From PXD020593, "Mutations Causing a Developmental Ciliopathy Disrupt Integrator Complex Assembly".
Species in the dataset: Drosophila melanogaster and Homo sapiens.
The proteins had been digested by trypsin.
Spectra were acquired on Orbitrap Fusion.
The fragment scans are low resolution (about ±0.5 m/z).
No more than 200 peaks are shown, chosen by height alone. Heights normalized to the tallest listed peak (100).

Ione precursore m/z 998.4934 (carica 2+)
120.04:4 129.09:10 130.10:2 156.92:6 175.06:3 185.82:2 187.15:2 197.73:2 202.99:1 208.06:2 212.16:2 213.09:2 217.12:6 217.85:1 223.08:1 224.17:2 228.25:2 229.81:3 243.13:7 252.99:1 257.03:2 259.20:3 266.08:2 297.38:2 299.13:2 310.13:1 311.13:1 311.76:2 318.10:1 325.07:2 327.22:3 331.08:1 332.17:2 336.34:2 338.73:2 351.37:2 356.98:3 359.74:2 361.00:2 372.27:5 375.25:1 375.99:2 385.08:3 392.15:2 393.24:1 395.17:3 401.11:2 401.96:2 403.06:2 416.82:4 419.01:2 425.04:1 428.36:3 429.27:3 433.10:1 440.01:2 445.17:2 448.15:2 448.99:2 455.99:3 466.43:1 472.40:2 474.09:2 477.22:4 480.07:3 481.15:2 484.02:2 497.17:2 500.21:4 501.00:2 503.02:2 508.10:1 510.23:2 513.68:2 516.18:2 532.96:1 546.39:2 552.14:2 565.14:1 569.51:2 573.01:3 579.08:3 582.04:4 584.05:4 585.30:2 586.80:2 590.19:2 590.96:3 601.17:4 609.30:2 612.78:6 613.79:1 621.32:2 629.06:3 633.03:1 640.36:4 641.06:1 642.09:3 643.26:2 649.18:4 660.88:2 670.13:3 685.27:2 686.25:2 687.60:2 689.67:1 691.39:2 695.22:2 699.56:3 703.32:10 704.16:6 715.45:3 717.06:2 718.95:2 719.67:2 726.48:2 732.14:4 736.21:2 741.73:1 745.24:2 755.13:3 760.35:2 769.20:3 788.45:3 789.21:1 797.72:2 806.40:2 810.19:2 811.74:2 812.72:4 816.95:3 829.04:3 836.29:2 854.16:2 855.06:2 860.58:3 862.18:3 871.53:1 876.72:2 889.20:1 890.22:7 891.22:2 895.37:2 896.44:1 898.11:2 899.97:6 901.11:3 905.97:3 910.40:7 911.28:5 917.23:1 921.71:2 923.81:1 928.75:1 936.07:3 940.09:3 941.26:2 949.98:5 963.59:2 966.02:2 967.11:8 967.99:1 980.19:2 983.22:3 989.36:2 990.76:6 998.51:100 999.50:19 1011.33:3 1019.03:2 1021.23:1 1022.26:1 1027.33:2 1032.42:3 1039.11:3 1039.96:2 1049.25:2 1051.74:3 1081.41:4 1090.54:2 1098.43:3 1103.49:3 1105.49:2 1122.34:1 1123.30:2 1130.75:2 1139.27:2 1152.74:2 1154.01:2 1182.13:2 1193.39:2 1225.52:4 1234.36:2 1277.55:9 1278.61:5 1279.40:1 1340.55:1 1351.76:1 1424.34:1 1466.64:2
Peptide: SEMEGGKPVAVVYATGSSAR
Estimated confidence: 0.99
Other possibilities: -
Molecular formula: C84H138N24O30S
Precursor mass error: -0.4 ppm
Matched intensity: 8%
Cleavages seen: 7 of 19
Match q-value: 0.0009
Protein's organism: Drosophila melanogaster
Observed mass: 1994.972 Da
Residues the ladder does not order: S1-E2, M3-G5, P8-V9, A10-Y13, A14-A19
Peak annotations:
  175.06 y1
  217.12 b2
  516.18 b5-H2O
  649.18 y7
  703.32 y14 2+
  732.14 y15 2+
  989.36 prec-H2O 2+
  1081.41 y11
  1277.55 y13
  1278.61 y13 isotope